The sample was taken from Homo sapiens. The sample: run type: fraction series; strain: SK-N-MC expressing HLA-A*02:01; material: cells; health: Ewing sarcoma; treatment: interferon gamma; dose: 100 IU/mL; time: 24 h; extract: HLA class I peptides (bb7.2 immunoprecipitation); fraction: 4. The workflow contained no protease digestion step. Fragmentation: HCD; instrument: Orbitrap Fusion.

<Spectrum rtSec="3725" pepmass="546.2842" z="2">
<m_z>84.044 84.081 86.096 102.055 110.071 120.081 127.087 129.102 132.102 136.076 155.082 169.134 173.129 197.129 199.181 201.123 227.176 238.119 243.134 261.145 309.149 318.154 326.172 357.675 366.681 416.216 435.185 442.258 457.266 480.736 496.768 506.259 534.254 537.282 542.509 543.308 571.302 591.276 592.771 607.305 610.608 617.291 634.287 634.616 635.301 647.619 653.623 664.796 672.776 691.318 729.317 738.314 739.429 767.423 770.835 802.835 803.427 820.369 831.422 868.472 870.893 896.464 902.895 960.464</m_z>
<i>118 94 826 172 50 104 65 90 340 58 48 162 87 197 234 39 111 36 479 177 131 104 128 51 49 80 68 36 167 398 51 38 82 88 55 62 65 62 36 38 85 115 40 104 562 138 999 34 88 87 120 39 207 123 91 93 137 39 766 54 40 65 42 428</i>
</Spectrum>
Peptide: RMM(+15.99)VTPVEL
Conf.: 55%
Competing matches: RM(+15.99)MVTPVEL, probability 45%
Positional isomers that this scan does not fully resolve.
Peaks accounted for (first sequence): 84.04 -> E-18 immonium, 86.10 -> L/I immonium, 102.06 -> E immonium, 132.10 -> y1, 169.13 -> internal PV-28, 173.13 -> internal VT-28, 197.13 -> internal PV, 201.12 -> internal VT, 243.13 -> y2-18, 261.15 -> y2, 309.15 -> b5-18^2+, 318.15 -> b5^2+, 326.17 -> internal PVE, 357.68 -> b6-18^2+, 366.68 -> b6^2+, 416.22 -> b7^2+, 435.19 -> b3, 457.27 -> y4, 480.74 -> b8^2+, 506.26 -> a4, 534.25 -> b4, 537.28 -> parent-18^2+, 571.30 -> b5-64, 607.31 -> a5, 617.29 -> b5-18, 635.30 -> b5, 767.42 -> b7-64, 803.43 -> a7, 831.42 -> b7, 896.46 -> b8-64, 960.46 -> b8